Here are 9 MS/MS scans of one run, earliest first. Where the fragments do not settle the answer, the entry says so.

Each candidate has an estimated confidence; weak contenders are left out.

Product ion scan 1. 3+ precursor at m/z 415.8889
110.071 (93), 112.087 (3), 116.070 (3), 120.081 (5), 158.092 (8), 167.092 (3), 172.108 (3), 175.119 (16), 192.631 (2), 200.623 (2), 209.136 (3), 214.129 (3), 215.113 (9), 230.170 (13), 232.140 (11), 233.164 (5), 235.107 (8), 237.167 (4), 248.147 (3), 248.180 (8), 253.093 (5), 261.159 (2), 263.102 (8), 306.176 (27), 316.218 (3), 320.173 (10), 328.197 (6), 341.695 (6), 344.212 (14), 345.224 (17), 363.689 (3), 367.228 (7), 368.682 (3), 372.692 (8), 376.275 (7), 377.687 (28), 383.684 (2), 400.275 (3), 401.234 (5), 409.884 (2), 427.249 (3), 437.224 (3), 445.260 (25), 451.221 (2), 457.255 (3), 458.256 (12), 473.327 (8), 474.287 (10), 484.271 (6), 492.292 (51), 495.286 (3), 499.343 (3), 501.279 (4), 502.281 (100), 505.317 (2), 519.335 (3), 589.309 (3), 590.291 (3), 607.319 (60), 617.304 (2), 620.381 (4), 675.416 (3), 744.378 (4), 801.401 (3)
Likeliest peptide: [TMT6plex]-NTGHDFIGR
Match confidence: 0.50
Competing matches: [TMT6plex]-NTGHDFLGR [0.50]
These differ only by I and L, which have the same mass.
Fragment assignments, taking the likeliest candidate: 110.071 (H immonium), 112.087 (R-NH3 immonium), 120.081 (F immonium), 158.092 (y1-NH3), 175.119 (y1), 214.129 (y2-H2O), 215.113 (y2-NH3), 230.170 (whole tag), 232.140 (y2), 233.164 (int(FI-CO)), 235.107 (int(DF-CO)), 253.093 (int(HD)), 261.159 (int(FI)), 263.102 (int(DF)), 316.218 (a1), 320.173 (b4(2+)), 328.197 (y3-NH3), 344.212 (b1), 345.224 (y3), 363.689 (y6-H2O(2+)), 368.682 (b5-H2O(2+)), 372.692 (y6(2+)), 377.687 (b5(2+)), 409.884 (p-H2O(3+)), 427.249 (b2-H2O), 445.260 (b2), 451.221 (b6(2+)), 474.287 (a3), 484.271 (b3-H2O), 492.292 (y4), 502.281 (b3), 589.309 (y5-H2O), 590.291 (y5-NH3), 607.319 (y5), 744.378 (y6), 801.401 (y7)

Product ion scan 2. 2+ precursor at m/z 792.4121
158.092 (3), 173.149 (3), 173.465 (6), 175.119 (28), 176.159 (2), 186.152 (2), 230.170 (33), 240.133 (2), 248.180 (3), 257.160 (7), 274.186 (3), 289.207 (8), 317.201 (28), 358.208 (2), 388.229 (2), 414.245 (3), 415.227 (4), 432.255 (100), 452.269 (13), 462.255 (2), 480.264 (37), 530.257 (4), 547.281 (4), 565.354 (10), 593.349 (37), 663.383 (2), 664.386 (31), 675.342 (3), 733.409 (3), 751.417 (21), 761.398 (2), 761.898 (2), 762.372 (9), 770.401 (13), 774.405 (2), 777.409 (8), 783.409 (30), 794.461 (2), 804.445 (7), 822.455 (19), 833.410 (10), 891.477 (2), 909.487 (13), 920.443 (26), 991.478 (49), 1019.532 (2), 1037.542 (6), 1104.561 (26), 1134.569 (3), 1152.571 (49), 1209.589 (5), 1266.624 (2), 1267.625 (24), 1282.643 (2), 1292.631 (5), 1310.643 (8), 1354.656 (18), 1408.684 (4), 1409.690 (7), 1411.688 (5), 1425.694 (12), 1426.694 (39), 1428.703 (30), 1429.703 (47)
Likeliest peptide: [TMT6plex]-SYIASASQDGTVR
Match confidence: 0.99
Fragment assignments: 158.092 (y1-NH3), 175.119 (y1), 230.170 (whole tag), 257.160 (y2-NH3), 274.186 (y2), 289.207 (a1), 317.201 (b1), 358.208 (y3-NH3), 414.245 (y4-H2O), 415.227 (y4-NH3), 432.255 (y4), 452.269 (a2), 462.255 (b2-H2O), 480.264 (b2), 530.257 (y5-NH3), 547.281 (y5), 565.354 (a3), 593.349 (b3), 664.386 (b4), 675.342 (y6), 733.409 (b5-H2O), 751.417 (b5), 762.372 (y7), 783.409 (p-H2O(2+)), 794.461 (a6), 804.445 (b6-H2O), 822.455 (b6), 833.410 (y8), 891.477 (b7-H2O), 909.487 (b7), 920.443 (y9), 991.478 (y10), 1019.532 (b8-H2O), 1037.542 (b8), 1104.561 (y11), 1134.569 (b9-H2O), 1152.571 (b9), 1209.589 (b10), 1267.625 (y12), 1282.643 (a11), 1292.631 (b11-H2O), 1310.643 (b11)

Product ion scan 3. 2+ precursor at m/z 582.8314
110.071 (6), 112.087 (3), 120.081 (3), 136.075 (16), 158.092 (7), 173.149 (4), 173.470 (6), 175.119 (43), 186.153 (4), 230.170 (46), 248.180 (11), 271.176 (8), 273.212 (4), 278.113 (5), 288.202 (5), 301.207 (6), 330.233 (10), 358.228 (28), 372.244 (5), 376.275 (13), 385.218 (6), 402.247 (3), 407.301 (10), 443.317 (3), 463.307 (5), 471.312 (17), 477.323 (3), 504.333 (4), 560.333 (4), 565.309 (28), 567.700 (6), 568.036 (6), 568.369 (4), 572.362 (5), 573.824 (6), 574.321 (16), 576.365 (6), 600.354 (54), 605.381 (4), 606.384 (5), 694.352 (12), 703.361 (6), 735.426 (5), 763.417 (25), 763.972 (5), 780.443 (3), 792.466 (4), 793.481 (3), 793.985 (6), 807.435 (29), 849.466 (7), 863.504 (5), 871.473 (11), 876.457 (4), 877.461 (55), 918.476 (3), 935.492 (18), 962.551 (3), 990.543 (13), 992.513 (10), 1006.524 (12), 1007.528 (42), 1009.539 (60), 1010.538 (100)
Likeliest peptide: [TMT6plex]-QIEYNIR
Match confidence: 0.99
Fragment assignments: 112.087 (R-NH3 immonium), 136.075 (Y immonium), 158.092 (y1-NH3), 175.119 (y1), 230.170 (whole tag), 271.176 (y2-NH3), 278.113 (int(YN)), 288.202 (y2), 330.233 (a1), 358.228 (b1), 385.218 (y3-NH3), 402.247 (y3), 443.317 (a2), 471.312 (b2), 565.309 (y4), 572.362 (a3), 573.824 (p-H2O(2+)), 574.321 (p-NH3(2+)), 600.354 (b3), 694.352 (y5), 735.426 (a4), 763.417 (b4), 807.435 (y6), 849.466 (a5), 877.461 (b5), 962.551 (a6), 990.543 (b6)

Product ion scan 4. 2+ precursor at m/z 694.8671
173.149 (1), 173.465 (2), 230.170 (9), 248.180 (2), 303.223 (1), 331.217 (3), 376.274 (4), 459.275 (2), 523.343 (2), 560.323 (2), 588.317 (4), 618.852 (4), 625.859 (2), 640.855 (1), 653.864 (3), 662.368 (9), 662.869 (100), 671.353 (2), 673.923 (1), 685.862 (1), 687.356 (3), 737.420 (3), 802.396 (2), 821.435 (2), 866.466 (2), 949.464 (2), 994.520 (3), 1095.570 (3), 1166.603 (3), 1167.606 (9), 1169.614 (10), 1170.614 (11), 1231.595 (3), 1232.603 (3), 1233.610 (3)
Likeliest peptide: [TMT6plex]-TQEM[Oxidation]MFK[TMT6plex]
Match confidence: 0.45
Competing matches: [TMT6plex]-TQEMM[Oxidation]FK[TMT6plex] [0.45]
The site of the modification is ambiguous.
Fragment assignments, taking the likeliest candidate: 230.170 (whole tag), 303.223 (a1), 331.217 (b1), 376.274 (y1), 459.275 (b2), 523.343 (y2), 560.323 (a3), 588.317 (b3), 662.869 (p-CH4SO(2+)), 671.353 (b4-CH4SO), 685.862 (p-H2O(2+)), 737.420 (y4-CH4SO), 802.396 (b5-CH4SO), 866.466 (y5-CH4SO), 949.464 (b6-CH4SO), 994.520 (y6-CH4SO)

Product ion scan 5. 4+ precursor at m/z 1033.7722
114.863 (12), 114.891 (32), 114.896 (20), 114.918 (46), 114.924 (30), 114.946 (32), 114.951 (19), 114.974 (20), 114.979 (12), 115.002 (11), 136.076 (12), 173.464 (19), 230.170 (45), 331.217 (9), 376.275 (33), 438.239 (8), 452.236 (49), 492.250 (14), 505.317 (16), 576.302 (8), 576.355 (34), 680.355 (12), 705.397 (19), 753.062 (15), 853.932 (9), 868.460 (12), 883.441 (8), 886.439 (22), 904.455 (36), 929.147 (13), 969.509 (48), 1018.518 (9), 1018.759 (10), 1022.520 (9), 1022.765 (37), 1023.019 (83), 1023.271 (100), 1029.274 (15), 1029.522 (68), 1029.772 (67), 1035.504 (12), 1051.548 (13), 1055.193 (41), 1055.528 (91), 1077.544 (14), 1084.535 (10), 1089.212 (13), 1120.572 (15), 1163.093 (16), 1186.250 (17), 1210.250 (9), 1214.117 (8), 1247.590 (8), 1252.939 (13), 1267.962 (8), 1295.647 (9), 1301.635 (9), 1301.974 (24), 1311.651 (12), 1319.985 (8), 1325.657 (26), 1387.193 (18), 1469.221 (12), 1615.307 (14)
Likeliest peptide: [TMT6plex]-TGGMGGGRPPVYPSYTPPVRPTVTETYDTYEAEK[TMT6plex]
Match confidence: 0.90
Fragment assignments: 136.076 (Y immonium), 230.170 (whole tag), 331.217 (b1), 376.275 (y1), 452.236 (b8(2+)), 492.250 (b9-NH3(2+)), 505.317 (y2), 576.302 (b4), 576.355 (y3), 680.355 (b12(2+)), 705.397 (y4), 753.062 (b20(3+)), 853.932 (b15(2+)), 868.460 (y5), 886.439 (b8-NH3), 904.455 (b16(2+)), 969.509 (y6), 1029.274 (p-H2O(4+)), 1029.522 (p-NH3(4+)), 1029.772 (p-NH3(4+)+i), 1055.193 (b28(3+)), 1055.528 (b28(3+)+i), 1084.535 (y7), 1120.572 (b20-NH3(2+)), 1163.093 (y18(2+)), 1186.250 (b31(3+)), 1247.590 (y8), 1252.939 (b33(3+)), 1267.962 (y33(3+)), 1387.193 (y22(2+)), 1615.307 (y26(2+))

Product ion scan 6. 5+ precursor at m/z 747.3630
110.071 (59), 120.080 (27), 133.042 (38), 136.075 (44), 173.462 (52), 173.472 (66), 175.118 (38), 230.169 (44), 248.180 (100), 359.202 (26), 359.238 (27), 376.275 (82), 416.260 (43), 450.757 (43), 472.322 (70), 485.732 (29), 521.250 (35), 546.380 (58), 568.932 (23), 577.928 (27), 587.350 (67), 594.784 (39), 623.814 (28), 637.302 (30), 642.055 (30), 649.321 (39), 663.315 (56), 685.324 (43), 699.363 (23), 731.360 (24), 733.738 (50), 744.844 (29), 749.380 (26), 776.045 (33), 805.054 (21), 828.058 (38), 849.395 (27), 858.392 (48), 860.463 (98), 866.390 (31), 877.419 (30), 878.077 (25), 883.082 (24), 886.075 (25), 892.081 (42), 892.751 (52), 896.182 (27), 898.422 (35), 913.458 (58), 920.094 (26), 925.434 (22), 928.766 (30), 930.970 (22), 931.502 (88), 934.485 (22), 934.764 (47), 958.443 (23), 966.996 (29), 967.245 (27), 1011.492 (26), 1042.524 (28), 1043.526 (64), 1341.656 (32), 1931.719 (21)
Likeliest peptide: [TMT6plex]-VEC[Carbamidomethyl]QSHAFHYNEPLRVESC[Carbamidomethyl]TQAIC[Carbamidomethyl]DLALR
Match confidence: 0.99
Fragment assignments: 110.071 (H immonium), 120.080 (F immonium), 133.042 (C(cam) immonium), 136.075 (Y immonium), 175.118 (y1), 230.169 (whole tag), 359.238 (y3), 472.322 (y4), 485.732 (b6(2+)), 521.250 (b7(2+)), 577.928 (b12(3+)), 587.350 (y5), 594.784 (b8(2+)), 663.315 (b9(2+)), 744.844 (b10(2+)), 776.045 (b17(3+)), 805.054 (b18(3+)), 858.392 (b19(3+)), 860.463 (y7), 866.390 (b12(2+)), 892.081 (b20(3+)), 931.502 (y8), 934.764 (b21(3+)), 958.443 (b22(3+)), 1042.524 (y9-NH3)

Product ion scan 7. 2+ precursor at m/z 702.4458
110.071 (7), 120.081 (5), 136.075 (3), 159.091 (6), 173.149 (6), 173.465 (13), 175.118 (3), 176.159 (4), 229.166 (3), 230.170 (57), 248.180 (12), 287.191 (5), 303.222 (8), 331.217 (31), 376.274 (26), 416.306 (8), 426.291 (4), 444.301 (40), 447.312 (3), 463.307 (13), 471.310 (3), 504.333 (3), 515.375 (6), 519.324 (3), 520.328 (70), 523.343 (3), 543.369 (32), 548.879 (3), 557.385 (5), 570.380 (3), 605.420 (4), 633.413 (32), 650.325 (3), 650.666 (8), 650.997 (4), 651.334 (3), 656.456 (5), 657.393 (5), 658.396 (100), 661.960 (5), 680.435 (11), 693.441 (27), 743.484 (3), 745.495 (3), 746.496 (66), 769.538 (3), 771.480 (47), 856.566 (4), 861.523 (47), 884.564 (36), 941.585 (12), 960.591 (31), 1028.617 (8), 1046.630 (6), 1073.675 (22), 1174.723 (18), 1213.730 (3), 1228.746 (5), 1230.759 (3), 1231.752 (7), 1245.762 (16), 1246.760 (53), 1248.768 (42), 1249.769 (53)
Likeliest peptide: [TMT6plex]-TLVDLIGSK[TMT6plex]
Match confidence: 0.99
Fragment assignments: 230.170 (whole tag), 303.222 (a1), 331.217 (b1), 376.274 (y1), 416.306 (a2), 426.291 (b2-H2O), 444.301 (b2), 463.307 (y2), 515.375 (a3), 520.328 (y3), 543.369 (b3), 633.413 (y4), 658.396 (b4), 693.441 (p-H2O(2+)), 743.484 (a5), 746.496 (y5), 771.480 (b5), 856.566 (a6), 861.523 (y6), 884.564 (b6), 941.585 (b7), 960.591 (y7), 1028.617 (b8), 1073.675 (y8)

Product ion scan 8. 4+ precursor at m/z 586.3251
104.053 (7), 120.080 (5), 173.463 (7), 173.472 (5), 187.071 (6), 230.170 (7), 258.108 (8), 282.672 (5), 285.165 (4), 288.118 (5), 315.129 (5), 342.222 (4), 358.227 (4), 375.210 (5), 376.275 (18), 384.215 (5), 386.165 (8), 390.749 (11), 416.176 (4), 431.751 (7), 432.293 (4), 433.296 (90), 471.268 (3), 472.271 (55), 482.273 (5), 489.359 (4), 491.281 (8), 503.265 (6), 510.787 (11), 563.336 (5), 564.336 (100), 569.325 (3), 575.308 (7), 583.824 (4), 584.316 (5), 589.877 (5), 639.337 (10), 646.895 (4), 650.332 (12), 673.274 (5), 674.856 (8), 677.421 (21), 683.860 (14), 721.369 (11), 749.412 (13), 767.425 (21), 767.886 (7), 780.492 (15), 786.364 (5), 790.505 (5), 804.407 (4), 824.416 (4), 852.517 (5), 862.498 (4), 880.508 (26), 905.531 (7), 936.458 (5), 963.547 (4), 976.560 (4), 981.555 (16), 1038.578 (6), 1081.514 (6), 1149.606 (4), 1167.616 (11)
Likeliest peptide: [TMT6plex]-QNPPTLTGEQAADLIMGK[TMT6plex]
Match confidence: 0.99
Fragment assignments: 104.053 (M immonium), 187.071 (int(GE)), 230.170 (whole tag), 258.108 (int(EQ)), 282.672 (y3(2+)), 288.118 (int(TGE)), 315.129 (int(GEQ)), 358.227 (b1), 376.275 (y1), 386.165 (int(GEQA)), 416.176 (int(TGEQ)), 433.296 (y2), 472.271 (b2), 564.336 (y3), 569.325 (b3), 677.421 (y4), 749.412 (b5-H2O), 767.425 (b5), 790.505 (y5), 852.517 (a6), 862.498 (b6-H2O), 880.508 (b6), 905.531 (y6), 963.547 (b7-H2O), 976.560 (y7), 981.555 (b7), 1038.578 (b8), 1149.606 (b9-H2O), 1167.616 (b9)

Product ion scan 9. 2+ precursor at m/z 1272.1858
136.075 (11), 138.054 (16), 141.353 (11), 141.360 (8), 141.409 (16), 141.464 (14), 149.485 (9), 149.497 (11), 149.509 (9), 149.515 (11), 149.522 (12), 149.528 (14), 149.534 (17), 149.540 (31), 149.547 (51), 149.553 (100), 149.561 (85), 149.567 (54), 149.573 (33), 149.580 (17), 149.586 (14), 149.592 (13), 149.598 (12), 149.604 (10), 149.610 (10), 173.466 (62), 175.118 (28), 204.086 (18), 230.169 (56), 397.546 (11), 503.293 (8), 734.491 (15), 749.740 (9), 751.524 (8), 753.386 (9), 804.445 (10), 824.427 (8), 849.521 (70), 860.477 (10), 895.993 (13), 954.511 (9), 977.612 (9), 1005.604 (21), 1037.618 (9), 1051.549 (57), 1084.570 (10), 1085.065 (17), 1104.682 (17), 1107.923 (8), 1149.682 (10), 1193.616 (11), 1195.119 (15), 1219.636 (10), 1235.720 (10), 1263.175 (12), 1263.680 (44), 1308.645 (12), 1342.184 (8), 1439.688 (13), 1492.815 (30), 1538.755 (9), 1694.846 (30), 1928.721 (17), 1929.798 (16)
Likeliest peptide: [TMT6plex]-FK[TMT6plex]DGVVMAADNLASYGSLAR
Match confidence: 0.99
Fragment assignments: 136.075 (Y immonium), 175.118 (y1), 230.169 (whole tag), 503.293 (y5), 734.491 (b2), 753.386 (y7), 824.427 (y8), 849.521 (b3), 860.477 (b12(2+)), 895.993 (b13(2+)), 977.612 (a5), 1005.604 (b5), 1051.549 (y10), 1104.682 (b6), 1235.720 (b7), 1263.175 (p-H2O(2+)), 1263.680 (p-NH3(2+)), 1308.645 (y13), 1439.688 (y14), 1492.815 (b10), 1538.755 (y15), 1694.846 (y17)

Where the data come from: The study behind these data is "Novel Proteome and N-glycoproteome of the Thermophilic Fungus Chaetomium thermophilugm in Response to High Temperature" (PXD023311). Derived from Thermochaetoides thermophila. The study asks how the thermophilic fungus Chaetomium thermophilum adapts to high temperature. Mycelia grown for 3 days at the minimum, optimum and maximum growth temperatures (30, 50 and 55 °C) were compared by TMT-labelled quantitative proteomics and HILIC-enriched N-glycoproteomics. Recorded for this sample: strain: CGMCC 3.17990; material: mycelium; medium: CCM medium; time: 3 days growth; temperature: 30, 50 and 55 °C mixed in one TMT set; fraction: 3. Protease used: trypsin. The instrument was Q Exactive Plus, and the fragmentation method was HCD.